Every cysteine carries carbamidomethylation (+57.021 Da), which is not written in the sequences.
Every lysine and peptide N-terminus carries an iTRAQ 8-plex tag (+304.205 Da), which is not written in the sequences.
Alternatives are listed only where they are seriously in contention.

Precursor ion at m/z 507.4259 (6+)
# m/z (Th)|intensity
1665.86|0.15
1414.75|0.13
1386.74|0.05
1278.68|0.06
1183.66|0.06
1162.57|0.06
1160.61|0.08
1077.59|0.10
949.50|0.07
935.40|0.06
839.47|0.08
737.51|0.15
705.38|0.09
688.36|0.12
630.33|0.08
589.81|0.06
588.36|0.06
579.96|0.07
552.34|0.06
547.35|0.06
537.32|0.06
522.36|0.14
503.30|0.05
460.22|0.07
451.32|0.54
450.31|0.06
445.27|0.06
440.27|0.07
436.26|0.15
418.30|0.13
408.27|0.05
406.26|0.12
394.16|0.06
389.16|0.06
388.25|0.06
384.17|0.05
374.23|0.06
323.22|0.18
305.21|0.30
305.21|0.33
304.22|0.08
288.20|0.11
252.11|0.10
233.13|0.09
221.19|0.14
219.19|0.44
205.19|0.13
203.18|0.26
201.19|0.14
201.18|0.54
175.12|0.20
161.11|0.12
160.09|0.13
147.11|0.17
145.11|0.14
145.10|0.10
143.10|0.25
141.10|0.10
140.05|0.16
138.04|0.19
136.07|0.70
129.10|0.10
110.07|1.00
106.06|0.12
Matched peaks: 451.32 -> y(1); 522.36 -> y(2); 705.38 -> b(3); 949.50 -> b(5); 589.81 -> b(7)^2+; 1414.75 -> b(9); 1665.86 -> b(11); 688.36 -> b(3)-NH3; 1160.61 -> b(7)-H2O; 630.33 -> b(8)-H2O^2+; 406.26 -> a(1); 1386.74 -> a(9); 110.07 -> immonium H; 136.07 -> immonium Y; 305.21 -> tag ion
Interpretation: ERDIMQTVHHNAYDQDPYAK - 90%
Share of listed intensity explained: 37% | Bonds covered: 7 of 19 | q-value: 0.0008 | Neutral mass: 3038.512 Da | Order taken from the database: E1-D3, I4-M5, Q6-T7, V8-H9, H10-N11, A12-Y18

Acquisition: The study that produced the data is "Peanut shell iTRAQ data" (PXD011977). Sample source (organism): Arachis hypogaea. Conditions of this sample: run type: fraction series; material: shell; extract: high-pH reversed-phase peptide fraction; itraq channels: mixed treatment conditions. For digestion, trypsin was used. The measurements were made on TripleTOF 5600.